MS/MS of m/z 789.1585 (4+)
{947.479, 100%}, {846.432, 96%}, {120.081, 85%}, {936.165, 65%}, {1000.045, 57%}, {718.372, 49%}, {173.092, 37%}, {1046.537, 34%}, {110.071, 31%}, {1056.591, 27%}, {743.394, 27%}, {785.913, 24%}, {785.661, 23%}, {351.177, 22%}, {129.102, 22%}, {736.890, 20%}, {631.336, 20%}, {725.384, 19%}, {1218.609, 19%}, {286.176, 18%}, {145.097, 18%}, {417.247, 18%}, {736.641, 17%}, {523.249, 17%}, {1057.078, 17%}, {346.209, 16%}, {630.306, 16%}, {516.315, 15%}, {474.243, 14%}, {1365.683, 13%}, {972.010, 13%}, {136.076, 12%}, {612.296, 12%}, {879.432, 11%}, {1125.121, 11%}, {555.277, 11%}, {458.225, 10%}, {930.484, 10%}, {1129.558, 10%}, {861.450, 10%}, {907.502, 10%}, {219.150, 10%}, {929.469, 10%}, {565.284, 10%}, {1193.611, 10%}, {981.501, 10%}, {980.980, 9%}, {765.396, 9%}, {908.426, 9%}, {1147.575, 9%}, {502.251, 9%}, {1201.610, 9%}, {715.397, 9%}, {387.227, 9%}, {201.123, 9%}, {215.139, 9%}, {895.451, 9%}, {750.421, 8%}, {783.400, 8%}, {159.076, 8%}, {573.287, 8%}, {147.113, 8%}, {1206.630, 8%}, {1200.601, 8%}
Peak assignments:
947.48	y11
846.43	y10
120.08	F immonium
718.37	y8
173.09	b2
1046.54	y12
110.07	H immonium
743.39	b8
351.18	y8-NH3²⁺
129.10	y1-H2O
631.34	y7
725.38	b8-H2O
1218.61	b25²⁺
286.18	b3
145.10	y3²⁺
417.25	y5
346.21	y4
630.31	b7
516.32	y6
474.24	y11²⁺
612.30	b7-H2O
555.28	b6-H2O
929.47	y11-H2O
1193.61	y13
502.25	b5
715.40	a8
387.23	b4
201.12	y2-NH3
215.14	internal LT
159.08	internal TG
573.29	b6
147.11	y1
Shortlist:
1. TALTDAGLPDIGEHLVGQTAFVTGASDVAGAAK, 0.99
Modifications: none; Molecular formula: C137H221N37O48; Monoisotopic mass: 3152.5990 Da; Intensity explained: 61%; Bond coverage: 18 of 32; From protein: Large ribosomal subunit protein uL10 (rplJ, B2UQY4); Taxon: Akkermansia muciniphila; Order taken from the database: T1-A2, P9-A20, G24-A25

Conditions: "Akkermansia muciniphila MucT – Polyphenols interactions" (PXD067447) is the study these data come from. Organism(s): Akkermansia muciniphila ATCC BAA-835. Sample conditions: strain: MucT (ATCC BAA-835); material: cells; medium: basal medium; treatment: vehicle control; time: 21 h. Digestion: trypsin. Fragment spectra were generated by HCD and measured on Orbitrap Exploris 480.